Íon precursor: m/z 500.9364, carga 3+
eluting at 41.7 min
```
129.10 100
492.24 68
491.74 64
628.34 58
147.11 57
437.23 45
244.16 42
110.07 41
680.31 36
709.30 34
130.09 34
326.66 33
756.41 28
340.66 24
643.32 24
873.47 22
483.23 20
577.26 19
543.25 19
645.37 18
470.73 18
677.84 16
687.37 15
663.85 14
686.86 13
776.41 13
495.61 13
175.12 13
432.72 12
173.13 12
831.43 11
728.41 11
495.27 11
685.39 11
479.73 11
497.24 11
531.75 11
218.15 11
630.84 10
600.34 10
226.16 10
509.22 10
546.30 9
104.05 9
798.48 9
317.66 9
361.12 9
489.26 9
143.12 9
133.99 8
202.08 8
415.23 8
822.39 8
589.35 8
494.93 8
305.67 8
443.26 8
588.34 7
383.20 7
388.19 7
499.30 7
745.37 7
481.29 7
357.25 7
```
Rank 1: QRLTEPMVRNEK, very high, 99%
Modifications: none
Identified fragments: 147.11 y_1; 546.30 y_4; 645.37 y_5; 776.41 y_6; 873.47 y_7; 437.23 y_7^2; 686.86 y_11^2; 499.30 b_4; 628.34 b_5; 677.84 b_11^2; 129.10 y_1-H2O; 130.09 y_1-NH3; 481.29 b_4-H2O; 305.67 b_5-H2O^2; 600.34 a_5; 494.93 prec-H2O^3; 495.27 prec-NH3^3; 104.05 M immonium
Another precursor seems to contribute: EREQHIAEC[Carbamidomethyl]MAK [z=3] - 218.15 y_2; 509.22 y_4; 543.25 b_4; 680.31 b_5; 709.30 y_6; 822.39 y_7

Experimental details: The study covers Homo sapiens and Mus musculus. The proteins were cleaved with trypsin. Instrument for these spectra: Q Exactive.